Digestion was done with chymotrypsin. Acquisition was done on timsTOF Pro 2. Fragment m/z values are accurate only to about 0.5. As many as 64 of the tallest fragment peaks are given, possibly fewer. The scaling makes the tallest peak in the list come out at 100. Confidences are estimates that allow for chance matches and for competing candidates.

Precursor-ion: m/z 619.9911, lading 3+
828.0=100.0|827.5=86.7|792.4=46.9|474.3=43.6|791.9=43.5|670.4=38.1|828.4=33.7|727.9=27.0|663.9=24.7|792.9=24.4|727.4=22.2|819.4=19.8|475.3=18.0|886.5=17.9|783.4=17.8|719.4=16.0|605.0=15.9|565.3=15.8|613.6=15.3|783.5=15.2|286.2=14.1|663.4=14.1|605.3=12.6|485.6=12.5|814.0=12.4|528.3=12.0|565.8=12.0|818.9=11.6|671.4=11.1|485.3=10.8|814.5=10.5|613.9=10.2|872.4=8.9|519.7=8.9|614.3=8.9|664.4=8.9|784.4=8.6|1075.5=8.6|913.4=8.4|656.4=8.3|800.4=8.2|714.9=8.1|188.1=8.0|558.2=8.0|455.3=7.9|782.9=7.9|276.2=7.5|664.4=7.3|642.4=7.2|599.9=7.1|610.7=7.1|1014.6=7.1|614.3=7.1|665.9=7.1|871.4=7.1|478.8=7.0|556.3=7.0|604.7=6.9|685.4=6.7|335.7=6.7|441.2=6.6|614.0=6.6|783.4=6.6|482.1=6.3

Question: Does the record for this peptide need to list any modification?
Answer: Negative.

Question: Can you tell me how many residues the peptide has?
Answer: Its length is 16 residues.

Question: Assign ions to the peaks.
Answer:
827.5 b15++
474.3 b4
791.9 b14++
670.4 b6
727.4 b13++
475.3 b4 iso1
886.5 b8
605.0 b11-H2O++
565.3 b10++
783.5 b7
286.2 b5++
663.4 b12++
814.0 y14-H2O++
671.4 b6 iso1
613.9 b11++
784.4 b7 iso1
1075.5 y9
782.9 b14-H2O++
276.2 y2
642.4 a6
1014.6 b9
556.3 b10-H2O++
335.7 b6++

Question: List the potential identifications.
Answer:
* RGIFPVLCKDPVQEAW: confident, 99%

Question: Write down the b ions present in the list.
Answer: b4, b5, b6, b7, b8, b9, b10, b11, b12, b13, b14 and b15.

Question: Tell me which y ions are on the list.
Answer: y2 and y9.